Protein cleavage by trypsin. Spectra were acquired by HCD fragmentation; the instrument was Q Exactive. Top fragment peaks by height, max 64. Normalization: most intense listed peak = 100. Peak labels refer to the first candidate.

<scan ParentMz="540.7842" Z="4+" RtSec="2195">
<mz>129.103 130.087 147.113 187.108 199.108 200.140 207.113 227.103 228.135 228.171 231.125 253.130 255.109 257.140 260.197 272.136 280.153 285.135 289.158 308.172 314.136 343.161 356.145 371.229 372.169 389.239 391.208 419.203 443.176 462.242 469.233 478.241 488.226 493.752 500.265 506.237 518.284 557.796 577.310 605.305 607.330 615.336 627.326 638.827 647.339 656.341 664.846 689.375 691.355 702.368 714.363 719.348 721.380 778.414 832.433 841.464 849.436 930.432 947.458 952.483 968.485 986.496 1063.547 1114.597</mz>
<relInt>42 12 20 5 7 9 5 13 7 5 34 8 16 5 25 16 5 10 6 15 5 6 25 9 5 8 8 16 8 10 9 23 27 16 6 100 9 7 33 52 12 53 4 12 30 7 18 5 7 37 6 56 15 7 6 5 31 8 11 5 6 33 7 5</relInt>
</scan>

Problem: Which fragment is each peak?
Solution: 129.10 y1-H2O | 130.09 y1-NH3 | 147.11 y1 | 187.11 int. SV | 199.11 int. PE-CO | 200.14 int. NL-CO | 227.10 int. PE | 228.14 int. NL | 228.17 int. VK | 255.11 b2-NH3 | 257.14 int. HF-CO | 260.20 y2 | 272.14 b2 | 285.14 int. HF | 308.17 y5++ | 314.14 int. SPE | 343.16 int. NLD | 356.15 int. PEE | 371.23 y3-H2O | 372.17 int. HFS | 389.24 y3 | 391.21 a3 | 419.20 b3 | 443.18 int. SPEE | 469.23 int. PEEL | 478.24 a4 | 488.23 b4-H2O | 493.75 y8++ | 500.27 int. KHFS | 506.24 b4 | 518.28 y4 | 557.80 y9++ | 577.31 a5 | 605.31 b5 | 607.33 y10++ | 615.34 y5 | 647.34 b11-H2O++ | 656.34 b11++ | 664.85 y11++ | 691.36 a6 | 702.37 y6 | 719.35 b6 | 778.41 y13++ | 832.43 b7 | 849.44 y7 | 930.43 b8-NH3 | 947.46 b8 | 968.49 y8-H2O | 986.50 y8 | 1114.60 y9

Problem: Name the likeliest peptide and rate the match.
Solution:
#1 DRFSVNLDVKHFSPEELK (0.99)

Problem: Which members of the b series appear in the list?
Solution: b2, b3, b4, b5, b6, b7, b8 and b11.

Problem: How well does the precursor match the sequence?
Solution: Error in ppm: +3.0 (calculated m/z 540.7826).

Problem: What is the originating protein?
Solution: Alpha-crystallin B chain (CRYAB, P02511), residues 73 to 90.